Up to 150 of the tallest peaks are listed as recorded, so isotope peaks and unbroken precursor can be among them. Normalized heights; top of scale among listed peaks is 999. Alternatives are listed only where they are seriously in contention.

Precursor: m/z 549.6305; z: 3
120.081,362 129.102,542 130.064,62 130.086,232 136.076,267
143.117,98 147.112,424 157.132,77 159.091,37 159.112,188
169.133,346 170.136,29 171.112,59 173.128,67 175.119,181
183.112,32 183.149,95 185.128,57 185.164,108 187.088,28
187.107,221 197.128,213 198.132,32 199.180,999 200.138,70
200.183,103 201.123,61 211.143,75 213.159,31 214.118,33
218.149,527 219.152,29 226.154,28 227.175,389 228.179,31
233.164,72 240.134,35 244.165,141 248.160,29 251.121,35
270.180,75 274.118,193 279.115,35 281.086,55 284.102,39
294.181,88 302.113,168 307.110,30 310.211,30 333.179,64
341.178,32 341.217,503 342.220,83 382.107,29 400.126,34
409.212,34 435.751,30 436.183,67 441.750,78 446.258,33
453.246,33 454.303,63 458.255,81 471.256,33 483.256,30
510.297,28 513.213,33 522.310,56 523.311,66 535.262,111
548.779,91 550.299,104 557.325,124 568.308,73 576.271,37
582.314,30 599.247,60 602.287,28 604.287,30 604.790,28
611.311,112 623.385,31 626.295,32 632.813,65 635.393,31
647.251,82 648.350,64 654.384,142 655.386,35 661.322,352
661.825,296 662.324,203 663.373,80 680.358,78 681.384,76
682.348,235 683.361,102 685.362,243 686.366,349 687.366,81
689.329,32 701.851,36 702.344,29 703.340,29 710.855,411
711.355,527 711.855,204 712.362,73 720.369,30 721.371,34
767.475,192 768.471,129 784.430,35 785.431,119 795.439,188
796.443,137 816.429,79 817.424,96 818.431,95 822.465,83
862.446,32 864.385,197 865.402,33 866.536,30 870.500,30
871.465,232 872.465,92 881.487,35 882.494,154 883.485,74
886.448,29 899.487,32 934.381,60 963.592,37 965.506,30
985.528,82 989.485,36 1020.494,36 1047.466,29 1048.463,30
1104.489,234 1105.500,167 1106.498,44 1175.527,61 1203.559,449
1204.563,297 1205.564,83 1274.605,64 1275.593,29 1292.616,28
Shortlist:
- LIVGLMRPPAYCDAK [99%]
Modifications: none; Monoisotopic mass: 1645.8684 Da; Share of listed intensity explained: 38%; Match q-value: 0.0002; Source protein: Annexin A6 (ANXA6, P08133); Location: 85-99; Organism: Homo sapiens; Precursor neutral mass: 1645.870 Da; Order not fixed by the main ion series: P8-A10
Annotated peaks: 129.102 [y1-H2O], 130.086 [y1-NH3], 136.076 [imm Y], 147.112 [y1], 199.180 [a2], 200.138 [y2-H2O], 200.183 [a2 13C], 201.123 [y2-NH3], 218.149 [y2], 219.152 [y2 13C], 227.175 [b2], 228.179 [b2 13C], 270.180 [int IVG], 333.179 [y3], 382.107 [int YCD], 436.183 [y4], 458.255 [int GLMR], 576.271 [y10^2], 599.247 [y5], 632.813 [y11^2], 647.251 [int PPAYCD], 661.322 [y12^2], 661.825 [y12^2 13C], 662.324 [y12^2 13C2], 701.851 [y13-H2O^2], 702.344 [y13-NH3^2], 710.855 [y13^2], 711.355 [y13^2 13C], 711.855 [y13^2 13C2], 712.362 [y13^2 13C3], 864.385 [y8], 1020.494 [y9]
Likely also present: DVPVYLFSR (2+), giving 175.119 [y1], 685.362 [y5], 687.366 [b6], 784.430 [y6], 881.487 [y7]

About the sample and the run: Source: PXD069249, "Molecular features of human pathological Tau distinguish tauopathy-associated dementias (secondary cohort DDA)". Organism of origin: Homo sapiens. Pathological Tau was isolated from post-mortem brain tissue of people with different tauopathies to find disease-specific molecular features. This subset compares progressive supranuclear palsy, corticobasal degeneration and Pick's disease in one brain region (Brodmann area 39). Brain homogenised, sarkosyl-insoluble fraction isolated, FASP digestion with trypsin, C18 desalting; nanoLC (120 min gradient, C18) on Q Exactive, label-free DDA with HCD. Conditions of this sample: material: brain tissue, Brodmann area 39; extract: sarkosyl-insoluble fraction; clinical group: progressive supranuclear palsy. Proteolysis: trypsin. Data were collected with HCD fragmentation on Q Exactive HF.